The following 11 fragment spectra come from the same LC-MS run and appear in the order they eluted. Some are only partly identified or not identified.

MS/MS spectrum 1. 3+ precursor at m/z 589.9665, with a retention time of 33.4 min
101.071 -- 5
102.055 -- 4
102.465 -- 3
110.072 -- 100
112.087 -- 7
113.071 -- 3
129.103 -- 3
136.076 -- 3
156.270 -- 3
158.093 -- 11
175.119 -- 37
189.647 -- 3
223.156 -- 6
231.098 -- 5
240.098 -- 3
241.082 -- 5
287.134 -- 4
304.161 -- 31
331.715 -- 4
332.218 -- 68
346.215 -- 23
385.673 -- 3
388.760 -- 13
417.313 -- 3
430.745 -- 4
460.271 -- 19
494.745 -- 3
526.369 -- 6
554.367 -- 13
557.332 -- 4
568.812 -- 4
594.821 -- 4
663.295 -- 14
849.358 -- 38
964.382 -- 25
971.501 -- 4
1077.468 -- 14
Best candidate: (+144.10)-K(+144.10)HHLDGETEEER - secure
Modified residues: an iTRAQ 4-plex tag on the N-terminus and an iTRAQ 4-plex tag on K1 | Calculated monoisotopic mass: 1766.8791 Da | Observed mass: 1766.878 Da | Residues whose order the peaks leave open: K1-H2, G6-E7, T8-E10
Explained peaks: 110.072 imm(H); 849.358 y7; 175.119 y1; 304.161 y2; 964.382 y8; 346.215 b3(2+); 460.271 b5(2+); 663.295 y5; 1077.468 y9; 554.367 b2; 158.093 y1-17; 112.087 imm(R-17); 526.369 a2; 231.098 internal-ET; 102.055 imm(E); 594.821 b8-18(2+); 287.134 y2-17

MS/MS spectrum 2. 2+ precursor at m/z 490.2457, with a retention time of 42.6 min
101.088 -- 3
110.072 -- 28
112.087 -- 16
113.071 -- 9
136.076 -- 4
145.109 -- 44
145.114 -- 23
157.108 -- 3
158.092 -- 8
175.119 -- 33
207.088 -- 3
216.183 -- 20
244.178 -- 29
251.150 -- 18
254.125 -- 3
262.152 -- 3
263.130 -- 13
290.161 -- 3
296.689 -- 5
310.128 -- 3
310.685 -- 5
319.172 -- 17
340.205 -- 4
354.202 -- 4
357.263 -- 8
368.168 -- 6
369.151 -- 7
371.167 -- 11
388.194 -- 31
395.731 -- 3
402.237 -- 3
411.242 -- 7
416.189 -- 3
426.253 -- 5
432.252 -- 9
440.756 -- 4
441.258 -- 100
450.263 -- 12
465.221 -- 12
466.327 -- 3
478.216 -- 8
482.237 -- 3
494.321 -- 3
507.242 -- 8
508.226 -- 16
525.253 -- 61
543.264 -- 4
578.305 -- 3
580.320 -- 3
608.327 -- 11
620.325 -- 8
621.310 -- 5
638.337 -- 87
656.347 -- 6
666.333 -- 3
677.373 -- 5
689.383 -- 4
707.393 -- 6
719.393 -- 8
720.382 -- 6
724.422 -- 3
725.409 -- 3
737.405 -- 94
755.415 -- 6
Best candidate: (+144.10)-VLHS(+79.97)GSR - secure
Modified residues: an iTRAQ 4-plex tag on the N-terminus and phosphorylation on S4 | Calculated monoisotopic mass: 978.4770 Da | Observed mass: 978.477 Da | Residues whose order the peaks leave open: none
Explained peaks: 441.258 precursor-98(2+); 638.337 y6-98; 525.253 y5-98; 145.109 whole tag; 175.119 y1; 388.194 y4-98; 244.178 b1; 110.072 imm(H); 216.183 a1; 251.150 internal-LH; 319.172 y3; 112.087 imm(R-17); 263.130 y5-98(2+); 158.092 y1-17; 357.263 b2; 707.393 b6-98; 310.685 b5-98(2+); 354.202 b6-98(2+); 466.327 a3; 157.108 y1-18; 262.152 y2; 494.321 b3

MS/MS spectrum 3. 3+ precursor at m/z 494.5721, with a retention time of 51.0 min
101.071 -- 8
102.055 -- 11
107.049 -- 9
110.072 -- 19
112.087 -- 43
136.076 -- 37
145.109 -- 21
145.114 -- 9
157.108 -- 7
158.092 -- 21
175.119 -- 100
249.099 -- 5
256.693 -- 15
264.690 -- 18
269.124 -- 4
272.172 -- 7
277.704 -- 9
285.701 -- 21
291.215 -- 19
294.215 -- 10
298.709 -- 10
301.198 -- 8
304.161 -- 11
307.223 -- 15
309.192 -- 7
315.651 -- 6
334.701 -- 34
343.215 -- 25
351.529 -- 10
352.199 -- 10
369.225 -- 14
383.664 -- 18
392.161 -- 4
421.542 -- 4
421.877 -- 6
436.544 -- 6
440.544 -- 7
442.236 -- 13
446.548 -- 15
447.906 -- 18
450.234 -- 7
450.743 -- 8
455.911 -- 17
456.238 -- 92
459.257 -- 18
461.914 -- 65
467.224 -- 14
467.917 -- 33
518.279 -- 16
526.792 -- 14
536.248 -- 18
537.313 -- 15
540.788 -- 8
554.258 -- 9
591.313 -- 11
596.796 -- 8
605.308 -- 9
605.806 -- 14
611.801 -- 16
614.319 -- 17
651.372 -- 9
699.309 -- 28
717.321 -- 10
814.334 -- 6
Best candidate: (+144.10)-LRRDYS(+79.97)YER - secure
Modified residues: an iTRAQ 4-plex tag on the N-terminus and phosphorylation on S6 | Calculated monoisotopic mass: 1480.6946 Da | Observed mass: 1480.694 Da | Residues whose order the peaks leave open: L1-R3, Y5-S6
Explained peaks: 175.119 y1; 461.914 precursor-98(3+); 112.087 imm(R-17); 136.076 imm(Y); 334.701 b4-17(2+); 699.309 y5-98; 343.215 b4(2+); 145.109 whole tag; 158.092 y1-17; 285.701 b3(2+); 459.257 b6-98(2+); 536.248 y4-98; 467.224 y3; 102.055 imm(E); 304.161 y2; 605.308 b8-98(2+); 540.788 b7-98(2+); 157.108 y1-18; 814.334 y6-98

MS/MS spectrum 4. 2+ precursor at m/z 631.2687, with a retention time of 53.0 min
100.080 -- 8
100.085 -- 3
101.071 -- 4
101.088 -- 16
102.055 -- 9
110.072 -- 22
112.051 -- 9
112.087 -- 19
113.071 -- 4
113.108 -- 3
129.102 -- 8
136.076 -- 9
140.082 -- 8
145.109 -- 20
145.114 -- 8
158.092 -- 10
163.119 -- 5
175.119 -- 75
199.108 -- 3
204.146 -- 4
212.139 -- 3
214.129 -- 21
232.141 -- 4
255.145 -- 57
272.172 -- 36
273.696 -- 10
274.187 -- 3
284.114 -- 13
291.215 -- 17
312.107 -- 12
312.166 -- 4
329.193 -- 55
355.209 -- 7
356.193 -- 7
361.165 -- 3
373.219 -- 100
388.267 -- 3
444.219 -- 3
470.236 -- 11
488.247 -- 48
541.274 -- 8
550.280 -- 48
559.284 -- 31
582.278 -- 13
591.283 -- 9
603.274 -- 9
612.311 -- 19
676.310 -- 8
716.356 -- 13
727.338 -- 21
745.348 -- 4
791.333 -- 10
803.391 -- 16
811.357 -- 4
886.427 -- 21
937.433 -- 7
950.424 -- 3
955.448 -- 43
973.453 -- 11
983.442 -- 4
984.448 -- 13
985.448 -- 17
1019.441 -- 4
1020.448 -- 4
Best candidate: (+144.10)-S(+79.97)M(+15.99)SIDDTPR - secure
Modified residues: an iTRAQ 4-plex tag on the N-terminus, phosphorylation on S1 and oxidation on M2 | Calculated monoisotopic mass: 1260.5179 Da | Observed mass: 1260.523 Da | Residues whose order the peaks leave open: none
Explained peaks: 373.219 y3; 175.119 y1; 255.145 y2-17; 488.247 y4; 272.172 y2; 886.427 y8-64; 145.109 whole tag; 112.087 imm(R-17); 803.391 y7; 582.278 precursor-98(2+); 716.356 y6; 284.114 a1; 312.107 b1; 470.236 y4-18; 158.092 y1-17; 791.333 b6-98; 603.274 y5; 676.310 b5-98; 355.209 y3-18; 356.193 y3-17; 199.108 internal-TP; 361.165 b2-98; 950.424 y8

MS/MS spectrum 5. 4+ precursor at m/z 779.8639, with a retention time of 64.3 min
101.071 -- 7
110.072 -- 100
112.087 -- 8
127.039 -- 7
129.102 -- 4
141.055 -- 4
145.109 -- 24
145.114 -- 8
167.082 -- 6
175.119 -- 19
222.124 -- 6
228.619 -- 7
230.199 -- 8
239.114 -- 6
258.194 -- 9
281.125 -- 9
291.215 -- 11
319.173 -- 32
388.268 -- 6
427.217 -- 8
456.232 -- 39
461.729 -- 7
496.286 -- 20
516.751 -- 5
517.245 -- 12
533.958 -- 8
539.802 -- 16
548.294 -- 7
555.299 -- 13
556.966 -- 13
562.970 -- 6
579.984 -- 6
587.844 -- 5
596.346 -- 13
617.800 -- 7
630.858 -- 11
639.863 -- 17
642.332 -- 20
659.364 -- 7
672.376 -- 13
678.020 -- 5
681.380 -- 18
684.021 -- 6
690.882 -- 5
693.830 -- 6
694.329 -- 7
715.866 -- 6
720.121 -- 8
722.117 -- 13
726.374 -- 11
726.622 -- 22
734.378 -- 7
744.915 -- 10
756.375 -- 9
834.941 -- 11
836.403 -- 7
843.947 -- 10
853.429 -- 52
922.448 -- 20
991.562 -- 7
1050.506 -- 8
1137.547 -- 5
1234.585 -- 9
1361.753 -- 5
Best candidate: (+144.10)-LTSASK(+144.10)DSLSTHTS(+79.97)PSQS(+79.97)PNSVHGSR - outside chance; else (+144.10)-LTSASK(+144.10)DSLST(+79.97)HTSPSQS(+79.97)PNSVHGSR - outside chance; else (+144.10)-LTSASK(+144.10)DSLS(+79.97)THTSPSQS(+79.97)PNSVHGSR - outside chance
These differ only in where the modification sits.
Observed mass: 3115.426 Da
Explained peaks for the leading candidate: 110.072 imm(H); 853.429 y8; 456.232 y4; 319.173 y3; 145.109 whole tag; 642.332 y6; 496.286 b7(2+); 922.448 y9-98; 175.119 y1; 681.380 b11-18(2+); 639.863 b10(2+); 539.802 b8(2+); 596.346 b9(2+); 555.299 y5; 630.858 b10-18(2+); 843.947 b14-98(2+); 756.375 y7; 1234.585 y12-98; 258.194 b1; 427.217 y8(2+); 1050.506 y10-98; 112.087 imm(R-17); 230.199 a1; 101.071 imm(Q); 991.562 b7; 617.800 y12-98(2+); 461.729 y9-98(2+); 836.403 y8-17; 228.619 y4(2+); 239.114 internal-TH; 1361.753 b11-18; 1137.547 y11-98

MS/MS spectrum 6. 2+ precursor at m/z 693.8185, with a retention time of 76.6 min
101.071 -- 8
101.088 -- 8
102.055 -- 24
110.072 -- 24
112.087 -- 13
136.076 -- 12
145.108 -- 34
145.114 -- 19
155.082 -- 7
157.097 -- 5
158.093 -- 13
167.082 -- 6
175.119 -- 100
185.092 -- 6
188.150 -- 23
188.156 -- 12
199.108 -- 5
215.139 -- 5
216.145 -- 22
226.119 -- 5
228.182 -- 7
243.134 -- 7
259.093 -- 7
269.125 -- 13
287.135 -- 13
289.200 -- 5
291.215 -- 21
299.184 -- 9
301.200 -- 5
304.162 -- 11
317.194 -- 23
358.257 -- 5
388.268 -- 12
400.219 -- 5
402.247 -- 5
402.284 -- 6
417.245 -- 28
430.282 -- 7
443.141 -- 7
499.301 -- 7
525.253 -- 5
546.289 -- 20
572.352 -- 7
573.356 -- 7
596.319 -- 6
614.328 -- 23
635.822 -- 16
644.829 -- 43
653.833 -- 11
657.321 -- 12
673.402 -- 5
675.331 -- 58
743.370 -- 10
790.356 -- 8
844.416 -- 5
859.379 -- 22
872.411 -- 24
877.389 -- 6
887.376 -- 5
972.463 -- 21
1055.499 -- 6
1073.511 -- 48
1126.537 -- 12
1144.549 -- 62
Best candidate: (+144.10)-ATIS(+79.97)DEEIER - secure
Modified residues: an iTRAQ 4-plex tag on the N-terminus and phosphorylation on S4 | Calculated monoisotopic mass: 1385.6197 Da | Observed mass: 1385.622 Da | Residues whose order the peaks leave open: none
Explained peaks: 175.119 y1; 675.331 y5; 1073.511 y9-98; 644.829 precursor-98(2+); 145.108 whole tag; 417.245 y3; 872.411 b7-98; 102.055 imm(E); 614.328 b5-98; 188.150 a1; 317.194 b2; 859.379 y7-98; 216.145 b1; 972.463 y8-98; 546.289 y4; 158.093 y1-17; 112.087 imm(R-17); 287.135 y2-17; 657.321 y5-18; 304.162 y2; 743.370 b6-98; 299.184 b2-18; 790.356 y6; 259.093 internal-EE; 243.134 internal-EI; 499.301 b4-98; 430.282 b3; 402.284 a3; 289.200 a2; 400.219 y3-17; 215.139 internal-TI

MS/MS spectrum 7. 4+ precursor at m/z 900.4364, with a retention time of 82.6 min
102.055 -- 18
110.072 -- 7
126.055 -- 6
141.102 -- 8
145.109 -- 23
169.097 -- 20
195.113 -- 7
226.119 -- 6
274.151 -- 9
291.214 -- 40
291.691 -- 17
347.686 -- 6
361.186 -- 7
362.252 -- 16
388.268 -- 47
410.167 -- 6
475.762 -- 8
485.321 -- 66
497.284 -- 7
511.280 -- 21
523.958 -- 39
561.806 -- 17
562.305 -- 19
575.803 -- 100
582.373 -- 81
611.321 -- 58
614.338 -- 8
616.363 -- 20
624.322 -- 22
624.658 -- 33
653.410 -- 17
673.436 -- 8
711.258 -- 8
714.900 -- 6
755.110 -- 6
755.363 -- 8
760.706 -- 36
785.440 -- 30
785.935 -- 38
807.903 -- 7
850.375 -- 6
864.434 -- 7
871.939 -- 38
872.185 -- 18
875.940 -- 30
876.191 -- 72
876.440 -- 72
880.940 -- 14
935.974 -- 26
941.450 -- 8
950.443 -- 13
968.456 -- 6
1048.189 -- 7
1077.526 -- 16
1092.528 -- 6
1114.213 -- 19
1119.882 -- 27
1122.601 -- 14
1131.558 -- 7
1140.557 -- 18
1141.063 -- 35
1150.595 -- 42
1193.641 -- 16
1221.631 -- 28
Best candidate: (+144.10)-ESPRPPAAAEAPAGS(+79.97)DGEDGGRRDFVEAPPPK(+144.10) - probable
Modified residues: an iTRAQ 4-plex tag on the N-terminus, phosphorylation on S15 and an iTRAQ 4-plex tag on K32 | Calculated monoisotopic mass: 3597.7093 Da | Observed mass: 3597.716 Da | Residues whose order the peaks leave open: P3-R4, P5-A8, P12-D16, G17-E18, G20-E27
Explained peaks: 575.803 b10(2+); 582.373 y4; 876.191 precursor-98(4+) iso1; 876.440 precursor-98(4+) iso2; 485.321 y3; 611.321 b11(2+); 388.268 y2; 1150.595 b10; 291.214 y1; 523.958 y13(3+); 785.935 y13(2+) iso1; 1141.063 y21-98(2+) iso1; 624.658 y16(3+) iso1; 875.940 precursor-98(4+); 785.440 y13(2+); 1221.631 b11; 935.974 y16(2+); 145.109 whole tag; 624.322 y16(3+); 511.280 b9(2+); 169.097 internal-PA; 562.305 y14(3+); 1140.557 y21-98(2+); 102.055 imm(E); 653.410 y5; 291.691 y4(2+); 1193.641 a11; 1122.601 a10; 274.151 b1; 475.762 b8(2+); 141.102 internal-PA-28; 614.338 b4; 195.113 internal-PP; 361.186 b2; 347.686 b5-17(2+); 226.119 internal-PAG

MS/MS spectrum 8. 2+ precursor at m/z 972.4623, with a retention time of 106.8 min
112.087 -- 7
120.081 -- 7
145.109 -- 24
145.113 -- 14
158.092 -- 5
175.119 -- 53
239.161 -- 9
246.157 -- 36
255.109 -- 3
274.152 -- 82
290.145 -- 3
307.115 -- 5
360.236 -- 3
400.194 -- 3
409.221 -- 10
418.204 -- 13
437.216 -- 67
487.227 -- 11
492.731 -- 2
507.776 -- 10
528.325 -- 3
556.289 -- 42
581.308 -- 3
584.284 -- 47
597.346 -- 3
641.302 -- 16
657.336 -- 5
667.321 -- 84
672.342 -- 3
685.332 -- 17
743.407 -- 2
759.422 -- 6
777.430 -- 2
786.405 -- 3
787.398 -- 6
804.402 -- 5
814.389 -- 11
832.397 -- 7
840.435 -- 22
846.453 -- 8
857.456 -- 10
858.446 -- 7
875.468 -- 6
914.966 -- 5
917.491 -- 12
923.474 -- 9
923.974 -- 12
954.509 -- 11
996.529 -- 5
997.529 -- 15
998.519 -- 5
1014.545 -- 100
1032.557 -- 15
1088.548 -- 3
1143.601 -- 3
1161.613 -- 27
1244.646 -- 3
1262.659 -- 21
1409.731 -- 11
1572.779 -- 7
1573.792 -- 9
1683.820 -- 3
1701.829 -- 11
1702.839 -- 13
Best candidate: (+144.10)-EYFTFPASK(+144.10)S(+79.97)QDR - probable; else (+144.10)-EYFTFPAS(+79.97)K(+144.10)SQDR - outside chance
These differ only in where the modification sits.
Modified residues: an iTRAQ 4-plex tag on the N-terminus, an iTRAQ 4-plex tag on K9 and phosphorylation on S10 | Calculated monoisotopic mass: 1942.9070 Da | Observed mass: 1942.910 Da | Residues whose order the peaks leave open: P6-S10
Explained peaks for the leading candidate: 1014.545 y8-98; 667.321 b4-18; 274.152 b1; 437.216 b2; 175.119 y1; 584.284 b3; 556.289 a3; 246.157 a1; 1161.613 y9-98; 145.109 whole tag; 1262.659 y10-98; 685.332 b4; 418.204 y3; 923.974 precursor-98(2+) iso1; 917.491 y7-98; 487.227 y4-98; 1409.731 y11-98; 814.389 b5-18; 409.221 a2; 507.776 y8-98(2+); 923.474 precursor-98(2+); 846.453 y6-98; 112.087 imm(R-17); 120.081 imm(F); 832.397 b5; 759.422 y5-98; 657.336 a4; 158.092 y1-17; 804.402 a5; 400.194 y3-18; 528.325 internal-PASK(+144.10); 581.308 y9-98(2+); 360.236 internal-SK(+144.10); 290.145 y2

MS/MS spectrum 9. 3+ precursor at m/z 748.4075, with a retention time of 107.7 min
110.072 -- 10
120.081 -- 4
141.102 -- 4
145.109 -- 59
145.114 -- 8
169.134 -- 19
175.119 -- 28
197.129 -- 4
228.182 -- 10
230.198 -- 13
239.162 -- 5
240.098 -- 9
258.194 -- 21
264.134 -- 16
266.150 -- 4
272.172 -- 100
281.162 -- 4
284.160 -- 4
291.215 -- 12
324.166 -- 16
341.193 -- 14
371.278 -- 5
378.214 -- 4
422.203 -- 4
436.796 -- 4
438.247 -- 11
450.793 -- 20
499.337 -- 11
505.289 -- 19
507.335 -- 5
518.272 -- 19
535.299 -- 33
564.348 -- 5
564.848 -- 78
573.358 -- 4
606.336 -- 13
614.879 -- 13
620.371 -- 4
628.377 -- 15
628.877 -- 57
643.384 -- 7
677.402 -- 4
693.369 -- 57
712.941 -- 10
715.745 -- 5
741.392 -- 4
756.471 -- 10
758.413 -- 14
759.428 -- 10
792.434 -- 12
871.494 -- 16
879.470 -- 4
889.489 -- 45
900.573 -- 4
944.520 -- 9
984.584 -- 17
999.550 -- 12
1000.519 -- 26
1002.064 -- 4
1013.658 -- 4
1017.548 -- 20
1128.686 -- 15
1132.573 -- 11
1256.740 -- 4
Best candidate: (+144.10)-ILQEK(+144.10)LDQPVSAPPS(+79.97)PR - secure
Modified residues: an iTRAQ 4-plex tag on the N-terminus, an iTRAQ 4-plex tag on K5 and phosphorylation on S15 | Calculated monoisotopic mass: 2242.1966 Da | Observed mass: 2242.201 Da | Residues whose order the peaks leave open: V10-S15
Explained peaks: 272.172 y2; 564.848 b7(2+); 145.109 whole tag; 693.369 y7-98; 628.877 b8(2+); 889.489 y9-98; 535.299 y5-98; 175.119 y1; 258.194 b1; 450.793 b5(2+); 1017.548 y10-98; 169.134 internal-PV-28; 1128.686 b7; 628.377 b4; 341.193 y3-98; 230.198 a1; 606.336 y6-98; 792.434 y8-98; 499.337 b3; 438.247 y4-98; 1132.573 y11-98; 759.428 y13-98(2+); 944.520 y16-98(2+); 715.745 precursor-98(3+); 507.335 b6(2+); 371.278 b2; 197.129 internal-PV; 677.402 b9(2+); 284.160 internal-PVS; 1256.740 b8; 900.573 b5; 1013.658 b6; 266.150 internal-APP; 620.371 b8-17(2+)

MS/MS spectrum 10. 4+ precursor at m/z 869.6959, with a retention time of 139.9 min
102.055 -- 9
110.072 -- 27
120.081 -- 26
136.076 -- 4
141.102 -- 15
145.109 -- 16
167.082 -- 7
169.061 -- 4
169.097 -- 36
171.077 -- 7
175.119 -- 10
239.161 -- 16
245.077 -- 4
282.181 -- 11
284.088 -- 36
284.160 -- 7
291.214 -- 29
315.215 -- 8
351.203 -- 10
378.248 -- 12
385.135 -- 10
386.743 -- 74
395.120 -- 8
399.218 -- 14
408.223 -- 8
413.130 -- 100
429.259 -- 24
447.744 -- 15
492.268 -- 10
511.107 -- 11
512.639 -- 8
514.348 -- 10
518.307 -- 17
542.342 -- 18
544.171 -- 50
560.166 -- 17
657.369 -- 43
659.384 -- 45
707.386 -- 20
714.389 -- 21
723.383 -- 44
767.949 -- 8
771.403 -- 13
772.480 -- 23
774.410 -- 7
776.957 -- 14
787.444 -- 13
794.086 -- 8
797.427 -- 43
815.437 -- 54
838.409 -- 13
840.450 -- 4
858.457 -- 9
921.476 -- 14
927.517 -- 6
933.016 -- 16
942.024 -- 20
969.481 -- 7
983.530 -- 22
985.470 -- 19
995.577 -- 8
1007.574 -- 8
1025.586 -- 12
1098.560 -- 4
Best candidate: (+144.10)-GLNLDGTPALSTLGGFS(+79.97)PASK(+144.10)PSS(+79.97)PREVK(+144.10) - outside chance; else (+144.10)-GLNLDGTPALS(+79.97)TLGGFSPASK(+144.10)PSS(+79.97)PREVK(+144.10) - outside chance; else (+144.10)-GLNLDGTPALST(+79.97)LGGFSPASK(+144.10)PSS(+79.97)PREVK(+144.10) - outside chance
These differ only in where the modification sits.
Observed mass: 3474.754 Da
Explained peaks for the leading candidate: 386.743 y5(2+); 815.437 b7; 657.369 b5; 797.427 b7-18; 291.214 y1; 120.081 imm(F); 429.259 b3; 772.480 y5; 983.530 b9; 714.389 b6; 542.342 b4; 145.109 whole tag; 776.957 y12-98(2+); 787.444 a7; 1025.586 y8-98; 282.181 internal-PAL; 514.348 a4; 102.055 imm(E); 315.215 b2

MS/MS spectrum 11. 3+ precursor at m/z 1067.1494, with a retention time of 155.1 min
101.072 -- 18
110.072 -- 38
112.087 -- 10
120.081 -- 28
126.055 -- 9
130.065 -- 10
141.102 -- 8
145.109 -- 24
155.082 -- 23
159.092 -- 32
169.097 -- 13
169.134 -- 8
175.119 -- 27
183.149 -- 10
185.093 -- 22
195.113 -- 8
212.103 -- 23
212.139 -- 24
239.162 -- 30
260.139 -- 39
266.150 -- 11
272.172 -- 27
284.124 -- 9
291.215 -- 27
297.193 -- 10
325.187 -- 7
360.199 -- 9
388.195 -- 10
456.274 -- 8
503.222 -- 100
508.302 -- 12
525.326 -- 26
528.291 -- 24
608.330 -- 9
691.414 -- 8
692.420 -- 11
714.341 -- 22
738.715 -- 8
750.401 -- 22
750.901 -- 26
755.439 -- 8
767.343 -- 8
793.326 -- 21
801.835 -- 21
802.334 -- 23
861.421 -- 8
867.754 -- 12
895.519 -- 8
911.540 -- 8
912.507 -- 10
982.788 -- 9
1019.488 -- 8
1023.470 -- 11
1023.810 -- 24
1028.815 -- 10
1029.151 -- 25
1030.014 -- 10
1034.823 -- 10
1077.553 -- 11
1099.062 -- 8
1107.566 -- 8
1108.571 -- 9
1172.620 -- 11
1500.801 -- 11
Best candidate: (+144.10)-DQDSS(+79.97)DDERALEDWVSSETTALPRPR - uncertain; else (+144.10)-DQDS(+79.97)SDDERALEDWVSSETTALPRPR - outside chance
These differ only in where the modification sits.
Observed mass: 3198.426 Da
Explained peaks for the leading candidate: 503.222 b3; 260.139 b1; 159.092 imm(W); 272.172 y2; 175.119 y1; 525.326 y4; 750.901 y13(2+) iso1; 145.109 whole tag; 802.334 b13-98(2+) iso1; 750.401 y13(2+); 801.835 b13-98(2+); 101.072 imm(Q); 508.302 y4-17; 692.420 y6-17; 112.087 imm(R-17); 388.195 b2; 360.199 a2; 456.274 y8(2+); 911.540 y8

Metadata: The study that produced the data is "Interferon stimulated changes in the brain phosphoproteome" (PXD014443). Species: Mus musculus. The sample: material: primary astrocytes; extract: singly phosphorylated peptides; fraction: 2. The protease here was trypsin. Note that the instrument was Q Exactive.